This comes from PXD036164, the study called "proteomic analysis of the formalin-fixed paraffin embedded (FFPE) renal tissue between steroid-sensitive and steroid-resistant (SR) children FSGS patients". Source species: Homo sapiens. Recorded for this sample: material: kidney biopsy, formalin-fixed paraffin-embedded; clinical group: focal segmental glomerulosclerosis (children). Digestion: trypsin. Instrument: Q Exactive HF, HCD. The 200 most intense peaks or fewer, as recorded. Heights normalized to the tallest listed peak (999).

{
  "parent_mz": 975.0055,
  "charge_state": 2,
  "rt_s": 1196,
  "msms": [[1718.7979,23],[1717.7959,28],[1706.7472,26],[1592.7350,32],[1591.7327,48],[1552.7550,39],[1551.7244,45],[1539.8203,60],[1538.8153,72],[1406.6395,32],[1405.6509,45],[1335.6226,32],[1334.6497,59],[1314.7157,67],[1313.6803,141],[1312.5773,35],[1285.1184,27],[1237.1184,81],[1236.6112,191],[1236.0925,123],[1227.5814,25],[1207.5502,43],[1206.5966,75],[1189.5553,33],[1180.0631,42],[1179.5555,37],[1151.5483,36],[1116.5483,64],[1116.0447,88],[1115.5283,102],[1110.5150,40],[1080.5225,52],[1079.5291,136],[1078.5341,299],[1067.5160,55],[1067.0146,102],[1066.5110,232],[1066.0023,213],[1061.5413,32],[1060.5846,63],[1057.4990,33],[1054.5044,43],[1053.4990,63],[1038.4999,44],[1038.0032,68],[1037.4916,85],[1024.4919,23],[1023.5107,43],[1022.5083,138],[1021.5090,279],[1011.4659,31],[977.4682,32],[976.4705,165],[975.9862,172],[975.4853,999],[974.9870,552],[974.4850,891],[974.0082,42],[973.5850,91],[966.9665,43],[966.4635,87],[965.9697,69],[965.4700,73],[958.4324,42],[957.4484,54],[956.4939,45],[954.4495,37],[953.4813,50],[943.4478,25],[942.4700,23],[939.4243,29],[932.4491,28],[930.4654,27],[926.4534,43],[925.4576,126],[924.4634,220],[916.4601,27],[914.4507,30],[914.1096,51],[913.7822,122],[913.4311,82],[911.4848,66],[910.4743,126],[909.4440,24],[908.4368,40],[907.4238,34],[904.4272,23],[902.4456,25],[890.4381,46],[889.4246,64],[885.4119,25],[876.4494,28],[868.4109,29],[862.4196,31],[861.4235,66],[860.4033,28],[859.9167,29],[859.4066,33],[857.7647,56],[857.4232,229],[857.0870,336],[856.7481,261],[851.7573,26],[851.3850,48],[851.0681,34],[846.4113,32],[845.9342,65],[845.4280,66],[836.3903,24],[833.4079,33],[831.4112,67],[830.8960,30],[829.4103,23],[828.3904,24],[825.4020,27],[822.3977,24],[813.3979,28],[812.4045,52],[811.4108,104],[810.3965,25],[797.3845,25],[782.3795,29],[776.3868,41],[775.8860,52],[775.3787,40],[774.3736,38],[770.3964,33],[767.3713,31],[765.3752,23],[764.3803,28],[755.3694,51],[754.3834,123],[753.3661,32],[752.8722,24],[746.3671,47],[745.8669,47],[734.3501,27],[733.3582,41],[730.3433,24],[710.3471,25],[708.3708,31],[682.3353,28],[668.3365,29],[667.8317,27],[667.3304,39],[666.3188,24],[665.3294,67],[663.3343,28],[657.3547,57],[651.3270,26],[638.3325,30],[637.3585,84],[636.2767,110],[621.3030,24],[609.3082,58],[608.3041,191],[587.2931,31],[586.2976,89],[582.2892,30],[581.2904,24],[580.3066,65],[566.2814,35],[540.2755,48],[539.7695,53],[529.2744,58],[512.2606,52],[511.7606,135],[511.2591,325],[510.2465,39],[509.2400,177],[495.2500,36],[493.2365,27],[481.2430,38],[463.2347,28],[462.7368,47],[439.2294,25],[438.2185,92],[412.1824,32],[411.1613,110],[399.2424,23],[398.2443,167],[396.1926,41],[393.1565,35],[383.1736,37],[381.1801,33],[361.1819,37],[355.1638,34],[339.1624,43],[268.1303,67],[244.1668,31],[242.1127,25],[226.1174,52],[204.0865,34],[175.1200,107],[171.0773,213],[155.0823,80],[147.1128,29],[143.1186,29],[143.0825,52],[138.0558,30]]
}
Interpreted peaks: no ion series assigned
Shortlist: unassigned
Measured neutral mass: 1947.996 Da